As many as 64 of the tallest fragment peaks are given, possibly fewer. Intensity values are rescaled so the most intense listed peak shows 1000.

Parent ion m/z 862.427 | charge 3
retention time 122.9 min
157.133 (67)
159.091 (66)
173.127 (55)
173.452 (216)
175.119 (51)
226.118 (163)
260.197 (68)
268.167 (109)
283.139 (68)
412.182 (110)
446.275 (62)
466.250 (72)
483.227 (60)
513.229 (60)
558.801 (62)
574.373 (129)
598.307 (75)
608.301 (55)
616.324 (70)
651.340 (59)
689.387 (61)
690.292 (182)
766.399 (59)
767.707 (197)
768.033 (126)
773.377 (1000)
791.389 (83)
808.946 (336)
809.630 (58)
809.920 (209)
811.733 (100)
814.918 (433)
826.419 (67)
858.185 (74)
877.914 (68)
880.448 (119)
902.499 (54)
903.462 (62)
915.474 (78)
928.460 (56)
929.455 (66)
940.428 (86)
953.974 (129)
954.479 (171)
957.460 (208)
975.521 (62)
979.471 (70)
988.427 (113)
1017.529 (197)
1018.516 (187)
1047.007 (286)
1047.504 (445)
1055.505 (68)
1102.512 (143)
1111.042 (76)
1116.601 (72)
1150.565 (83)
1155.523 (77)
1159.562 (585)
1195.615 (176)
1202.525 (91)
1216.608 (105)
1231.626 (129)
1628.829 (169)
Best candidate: GPLPQGEFMPSGGVDVDNVDKWIK, confident
Modifications: none
Chemical formula: C116H177N29O36S
Calculated monoisotopic mass: 2584.2632 Da
Matched intensity: 63%
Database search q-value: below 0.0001
Interpreted peaks:
159.091,imm(W)
260.197,y2
268.167,b3
283.139,int. PQG
412.182,int. PQGE
446.275,y3
513.229,int. PSGGVD
558.801,y9^2
574.373,y4
616.324,y10^2
689.387,y5
690.292,int. PQGEFM
766.399,y14^2
773.377,y21^3
814.918,y15^2
826.419,b8
880.448,y16^2
902.499,y7
929.455,a9
940.428,b9-17
953.974,y17^2
954.479,y17^2+i
957.460,b9
1017.529,y8
1047.007,y19^2
1047.504,y19^2+i
1102.512,y20-17^2
1111.042,y20^2
1116.601,y9
1150.565,y21-18^2
1159.562,y21^2
1231.626,y10
1628.829,y15

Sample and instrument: Conditions of this sample: material: cell lysate; treatment: vehicle (DMSO); time: 4 h. The sample was digested using trypsin. Data were collected on Orbitrap Fusion.